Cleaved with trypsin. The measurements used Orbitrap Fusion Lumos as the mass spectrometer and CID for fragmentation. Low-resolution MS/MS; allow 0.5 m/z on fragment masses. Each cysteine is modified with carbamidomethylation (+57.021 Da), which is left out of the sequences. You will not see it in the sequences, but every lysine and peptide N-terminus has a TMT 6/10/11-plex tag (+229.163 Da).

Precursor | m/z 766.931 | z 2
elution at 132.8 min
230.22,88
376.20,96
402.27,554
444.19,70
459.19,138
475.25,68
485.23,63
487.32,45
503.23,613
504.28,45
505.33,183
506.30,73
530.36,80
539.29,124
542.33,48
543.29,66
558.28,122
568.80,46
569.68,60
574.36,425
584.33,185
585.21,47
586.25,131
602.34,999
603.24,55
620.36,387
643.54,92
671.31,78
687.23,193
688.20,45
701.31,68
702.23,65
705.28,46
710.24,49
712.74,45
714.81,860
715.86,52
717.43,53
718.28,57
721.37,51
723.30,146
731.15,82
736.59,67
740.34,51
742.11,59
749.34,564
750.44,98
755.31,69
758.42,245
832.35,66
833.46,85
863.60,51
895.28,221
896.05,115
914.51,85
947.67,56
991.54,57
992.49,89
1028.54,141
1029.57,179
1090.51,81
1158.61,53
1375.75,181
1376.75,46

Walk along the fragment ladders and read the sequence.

The precursor m/z of 766.931 at charge 2+ translates to a neutral mass of 1531.847 Da.

y series, reading in from the C-terminus, initial value water plus a proton (19.018):
y1 376.20: +357.18 = K(+229.16)
y2 505.33: +129.13 = E
y3 620.36: +115.03 = D
y4 749.34: +128.98 = E
y6 991.54: +242.20 = perhaps E + L/I, or N + Q (order unknown)
Gap from the last y ion to MH+: 541.31 = tentatively R + R, after taking off the terminal +229.16

The b series is read from the N-terminus and starts from a proton (1.007):
b ion 542.33: +541.32 = tentatively R + R, after taking off the terminal +229.16
b ion 671.31: +128.98 = E
b ion 1028.54: +357.23 = tentatively K(+229.16)
Delta mass, final b ion to full peptide (MH+ minus water): 486.30 = perhaps E + K(+229.16) (order unknown)

From b 671.31, y 749.34 and the neutral mass: 113.21 = L/I

Sequence with mass gaps: {541.32}ELEDEK. L is written for L/I.

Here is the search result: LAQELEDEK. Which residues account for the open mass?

541.32: (tmt)-LAQ, 541.343 by calculation
The peptide's calculated mass is 1531.850 Da.

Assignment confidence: confident, 99%
Fragment matches: 376.20 (y1), 505.33 (y2), 620.36 (y3), 749.34 (y4), 991.54 (y6), 542.33 (b3), 671.31 (b4), 1028.54 (b7), 602.34 (y3-H2O), 506.30 (y2 13C), 750.44 (y4 13C)